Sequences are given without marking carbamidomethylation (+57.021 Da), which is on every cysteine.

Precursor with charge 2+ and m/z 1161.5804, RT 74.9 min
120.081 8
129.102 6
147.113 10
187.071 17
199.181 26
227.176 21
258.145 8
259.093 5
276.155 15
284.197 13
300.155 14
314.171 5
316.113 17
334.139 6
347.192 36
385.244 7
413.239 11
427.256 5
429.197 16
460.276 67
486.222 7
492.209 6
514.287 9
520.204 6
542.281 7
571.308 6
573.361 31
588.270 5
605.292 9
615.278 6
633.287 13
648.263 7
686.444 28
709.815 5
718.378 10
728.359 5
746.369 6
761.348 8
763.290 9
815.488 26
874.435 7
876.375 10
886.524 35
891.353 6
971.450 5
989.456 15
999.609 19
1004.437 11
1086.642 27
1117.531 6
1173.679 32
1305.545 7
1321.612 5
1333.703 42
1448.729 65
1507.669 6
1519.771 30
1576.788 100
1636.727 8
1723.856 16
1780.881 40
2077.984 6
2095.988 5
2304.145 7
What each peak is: 147.113 -> y(1) +K | 276.155 -> y(2) +E | 347.192 -> y(3) +A | 460.276 -> y(4) +L | 573.361 -> y(5) +I | 686.444 -> y(6) +L | 815.488 -> y(7) +E | 886.524 -> y(8) +A | 999.609 -> y(9) +L | 1086.642 -> y(10) +S | 1173.679 -> y(11) +S | 1333.703 -> y(12) +C | 1448.729 -> y(13) +D | 1519.771 -> y(14) +A | 1576.788 -> y(15) +G | 1723.856 -> y(16) +F | 1780.881 -> y(17) +G | 2095.988 -> y(20) +GEE | 227.176 -> b(2) +IL | 284.197 -> b(3) +G | 413.239 -> b(4) +E | 542.281 -> b(5) +E | 746.369 -> b(7) +GF | 874.435 -> b(9) +GA | 989.456 -> b(10) +D | 1507.669 -> b(15) | 1636.727 -> b(16) +E | 129.102 -> y(1)-H2O | 258.145 -> y(2)-H2O | 2077.984 -> y(20)-H2O | 728.359 -> b(7)-H2O | 971.450 -> b(10)-H2O | 1305.545 -> b(13)-H2O | 199.181 -> a(2) | 385.244 -> a(4) | 514.287 -> a(5) | 718.378 -> a(7) | 187.071 -> internal GE | 259.093 -> internal EE | 300.155 -> internal LGE | 314.171 -> internal LAE | 316.113 -> internal GEE | 334.139 -> internal EGF | 427.256 -> internal LAEL | 429.197 -> internal LGEE | 120.081 -> immonium F
Peptide matches:
* ILGEEGFGADCSSLAELILAEK [99%]
Modified residues: only the fixed ones
Monoisotopic mass: 2321.1461 Da
Error: +0.1 ppm
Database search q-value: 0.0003
Residues the ladder does not order: none

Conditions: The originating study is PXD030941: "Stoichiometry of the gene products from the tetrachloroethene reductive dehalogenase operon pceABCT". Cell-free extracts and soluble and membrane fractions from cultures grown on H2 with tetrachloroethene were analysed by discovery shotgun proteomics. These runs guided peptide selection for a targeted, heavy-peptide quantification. Digestion was done with trypsin. The experiment used Orbitrap Exploris 480 as its mass spectrometer.